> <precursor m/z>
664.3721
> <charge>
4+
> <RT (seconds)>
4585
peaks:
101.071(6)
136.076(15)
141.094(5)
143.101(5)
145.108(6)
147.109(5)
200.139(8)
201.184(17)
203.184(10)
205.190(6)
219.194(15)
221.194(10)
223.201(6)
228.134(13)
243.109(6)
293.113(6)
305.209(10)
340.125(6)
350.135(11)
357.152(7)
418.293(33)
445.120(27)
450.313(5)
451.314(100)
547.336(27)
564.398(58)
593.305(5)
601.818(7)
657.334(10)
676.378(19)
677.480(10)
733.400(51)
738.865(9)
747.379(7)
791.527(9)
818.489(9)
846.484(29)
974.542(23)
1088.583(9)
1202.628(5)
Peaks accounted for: 451.31 y1; 564.40 y2; 677.48 y3; 791.53 y4; 418.29 b1; 547.34 b2; 676.38 b3; 733.40 b4; 846.48 b5; 974.54 b6; 1088.58 b7; 1202.63 b8; 818.49 a5; 200.14 int LN-CO; 228.13 int LN; 243.11 int QN; 293.11 int YE; 350.14 int YEG; 357.15 int QNN; 101.07 Q immonium; 136.08 Y immonium; 305.21 intact tag
Top hit: [iTRAQ8plex]-LEEGLQNNQYEGALNLLK[iTRAQ8plex] (near certain)
Mods: an iTRAQ 8-plex tag on the N-terminus and an iTRAQ 8-plex tag on K18
Precursor mass error: +2.1 ppm
Explained intensity: 74%
Cleavages seen: 12 of 17
Source protein: WD repeat domain 36 (Wdr36, F1MA04)
Location: 778-795
Measured neutral mass: 2653.459 Da
Order not fixed by the main ion series: Q9-L14

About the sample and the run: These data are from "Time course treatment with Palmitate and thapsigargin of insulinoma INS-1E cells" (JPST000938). Taxonomy: Rattus rattus. Recorded for this sample: material: INS-1E insulinoma cells; strain: INS-1E. The digesting enzyme was trypsin. Spectra were recorded on LTQ Orbitrap Velos using HCD fragmentation.